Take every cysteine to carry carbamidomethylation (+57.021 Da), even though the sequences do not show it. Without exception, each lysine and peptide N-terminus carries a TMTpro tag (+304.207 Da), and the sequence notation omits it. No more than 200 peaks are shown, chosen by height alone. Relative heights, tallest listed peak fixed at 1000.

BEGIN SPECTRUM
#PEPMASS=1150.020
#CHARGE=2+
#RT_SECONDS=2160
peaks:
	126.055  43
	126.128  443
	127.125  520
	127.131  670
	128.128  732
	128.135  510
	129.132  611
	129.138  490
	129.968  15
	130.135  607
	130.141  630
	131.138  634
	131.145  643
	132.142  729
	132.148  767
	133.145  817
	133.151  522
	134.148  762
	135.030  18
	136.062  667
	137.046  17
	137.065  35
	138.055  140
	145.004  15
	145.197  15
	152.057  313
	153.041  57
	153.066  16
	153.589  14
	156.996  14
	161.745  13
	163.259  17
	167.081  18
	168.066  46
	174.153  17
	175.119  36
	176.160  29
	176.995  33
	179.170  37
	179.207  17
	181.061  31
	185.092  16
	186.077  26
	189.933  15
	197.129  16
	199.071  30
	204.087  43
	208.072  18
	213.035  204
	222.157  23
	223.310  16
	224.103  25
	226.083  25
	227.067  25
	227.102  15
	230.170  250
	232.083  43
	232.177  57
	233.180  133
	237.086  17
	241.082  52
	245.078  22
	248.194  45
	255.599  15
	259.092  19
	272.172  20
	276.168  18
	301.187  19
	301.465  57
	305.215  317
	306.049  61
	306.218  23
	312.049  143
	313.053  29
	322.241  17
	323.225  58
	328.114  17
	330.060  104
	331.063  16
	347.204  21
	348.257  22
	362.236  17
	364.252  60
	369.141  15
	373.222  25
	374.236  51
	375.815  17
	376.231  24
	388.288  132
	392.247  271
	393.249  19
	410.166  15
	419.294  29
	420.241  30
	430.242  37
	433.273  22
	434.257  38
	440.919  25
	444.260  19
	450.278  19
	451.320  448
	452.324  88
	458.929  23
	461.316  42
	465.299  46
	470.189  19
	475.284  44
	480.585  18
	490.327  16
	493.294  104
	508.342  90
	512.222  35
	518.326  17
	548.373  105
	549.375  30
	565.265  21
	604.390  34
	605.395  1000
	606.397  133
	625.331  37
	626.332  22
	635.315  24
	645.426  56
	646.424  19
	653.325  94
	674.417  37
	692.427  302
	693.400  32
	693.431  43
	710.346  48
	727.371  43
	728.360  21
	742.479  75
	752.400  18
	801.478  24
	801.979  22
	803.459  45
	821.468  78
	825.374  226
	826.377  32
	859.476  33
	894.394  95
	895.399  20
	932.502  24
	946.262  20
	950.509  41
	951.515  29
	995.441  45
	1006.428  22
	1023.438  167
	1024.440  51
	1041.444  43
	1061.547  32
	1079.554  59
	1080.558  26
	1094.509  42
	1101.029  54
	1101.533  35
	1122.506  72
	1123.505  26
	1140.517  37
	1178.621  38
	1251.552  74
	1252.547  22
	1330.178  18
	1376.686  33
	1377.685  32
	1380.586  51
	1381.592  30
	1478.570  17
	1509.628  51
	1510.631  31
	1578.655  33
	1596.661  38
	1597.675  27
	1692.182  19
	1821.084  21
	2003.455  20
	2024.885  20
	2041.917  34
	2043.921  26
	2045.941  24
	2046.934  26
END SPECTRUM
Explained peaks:
ion	m/z
y3	605.395
reporter ion	133.145
reporter ion	132.148
reporter ion	134.148
reporter ion	128.128
reporter ion	132.142
reporter ion	127.131
reporter ion	131.145
reporter ion	131.138
reporter ion	130.141
reporter ion	129.132
reporter ion	130.135
reporter ion	133.151
reporter ion	127.125
reporter ion	128.135
reporter ion	129.138
y1	451.320
reporter ion	126.128
cleaved tag	305.215
y4	692.427
b1	392.247
b5	825.374
b7-98	1023.438
y3 isotope	606.397
b2	493.294
b6-98	894.394
b3	653.325
y2	508.342
y1 isotope	452.324
y5	821.468
b9-98	1251.552
b8-98	1122.506
a1	364.252
y7	1079.554
prec-98^2+	1101.029
internal-EE-18	241.082
b10-98	1380.586
b7-98 isotope	1024.440
b11-98	1509.628
b4	710.346
a2	465.299
y5-18	803.459
b2-18	475.284
y4 isotope	693.431
y6	950.509
b12-98	1596.661
y8	1178.621
y4-18	674.417
a3	625.331
prec-98^2+ isotope	1101.533
y10-98	1376.686
b5 isotope	826.377
y7-18	1061.547
y10-98 isotope	1377.685
b11-98 isotope	1510.631
b10-98 isotope	1381.592
y6 isotope	951.515
b12-98 isotope	1597.675
y7 isotope	1080.558
b8-98 isotope	1123.505
b3-18	635.315
y6-18	932.502
cleaved tag isotope	306.218
a3 isotope	626.332
b9-98 isotope	1252.547
b6-98 isotope	895.399
internal-EE	259.092
b1 isotope	393.249
internal-SP-18	167.081
b10	1478.570
y2-18	490.327
internal-SP	185.092
Best hit: STCGDS[+79.9663]EVEEESPGK (high)
Modified residues: phosphorylation on S6 | Chemical formula: C78[13C]14H150N19[15N]4O40PS | Share of listed intensity explained: 75% | Organism: Mus musculus

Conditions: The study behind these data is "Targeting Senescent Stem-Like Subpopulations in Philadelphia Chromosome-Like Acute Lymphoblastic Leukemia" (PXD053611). Sample species: Mus musculus. Sample details: run type: fraction series; material: leukemia cells from xenograft; health: CRLF2-rearranged Ph-like B-cell acute lymphoblastic leukemia; treatment: ruxolitinib in vivo; extract: TiO2 phosphopeptide enrichment; mixed channels: ruxolitinib 0, 3, 7, 28, 56 days in two xenograft models; fraction: 7. Cleaved with trypsin. Acquisition details: instrument Q Exactive HF, fragmentation HCD.